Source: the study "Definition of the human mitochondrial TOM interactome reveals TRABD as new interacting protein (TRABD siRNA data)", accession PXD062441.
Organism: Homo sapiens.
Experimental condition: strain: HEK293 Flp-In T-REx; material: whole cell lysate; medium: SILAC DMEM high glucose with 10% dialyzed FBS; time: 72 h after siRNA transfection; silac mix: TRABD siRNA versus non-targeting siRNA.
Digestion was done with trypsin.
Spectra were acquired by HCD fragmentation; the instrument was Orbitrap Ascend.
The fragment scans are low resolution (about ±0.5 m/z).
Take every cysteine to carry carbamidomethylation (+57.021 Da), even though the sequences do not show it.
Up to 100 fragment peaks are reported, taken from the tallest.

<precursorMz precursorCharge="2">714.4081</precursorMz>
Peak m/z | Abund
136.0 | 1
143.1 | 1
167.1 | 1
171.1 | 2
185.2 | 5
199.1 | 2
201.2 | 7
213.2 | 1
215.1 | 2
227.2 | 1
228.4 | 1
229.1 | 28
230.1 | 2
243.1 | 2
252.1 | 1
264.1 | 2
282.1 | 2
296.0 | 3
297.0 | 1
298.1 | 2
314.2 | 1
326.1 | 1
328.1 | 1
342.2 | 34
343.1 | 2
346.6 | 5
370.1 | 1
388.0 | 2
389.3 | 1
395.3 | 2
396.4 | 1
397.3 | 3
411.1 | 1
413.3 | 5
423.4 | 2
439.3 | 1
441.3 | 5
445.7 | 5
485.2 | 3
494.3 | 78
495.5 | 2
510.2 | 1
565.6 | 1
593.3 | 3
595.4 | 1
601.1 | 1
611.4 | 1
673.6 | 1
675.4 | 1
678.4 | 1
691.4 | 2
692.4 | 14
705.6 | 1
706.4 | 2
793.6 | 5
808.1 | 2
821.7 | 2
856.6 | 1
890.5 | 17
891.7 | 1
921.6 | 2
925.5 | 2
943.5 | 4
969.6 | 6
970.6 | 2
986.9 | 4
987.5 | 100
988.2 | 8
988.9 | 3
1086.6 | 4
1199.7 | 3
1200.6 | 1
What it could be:
1. VELVPPTPAEIPR(+10) [99%]
Mods: a heavy SILAC label on R13
Calculated mass: 1426.8059 Da
Mass error: -3.0 ppm
Share of listed intensity explained: 77%
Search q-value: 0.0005
Marked peaks:
ion	m/z
y1	185.2
y3	395.3
y6	692.4
y6²⁺	346.6
y7	793.6
y7²⁺	397.3
y8	890.5
y8²⁺	445.7
y9	987.5
y9²⁺	494.3
y10	1086.6
y11	1199.7
b2	229.1
b3	342.2
b4	441.3
y9-H2O	969.6
a2	201.2
a4	413.3
y8 iso1	891.7
y11 iso1	1200.6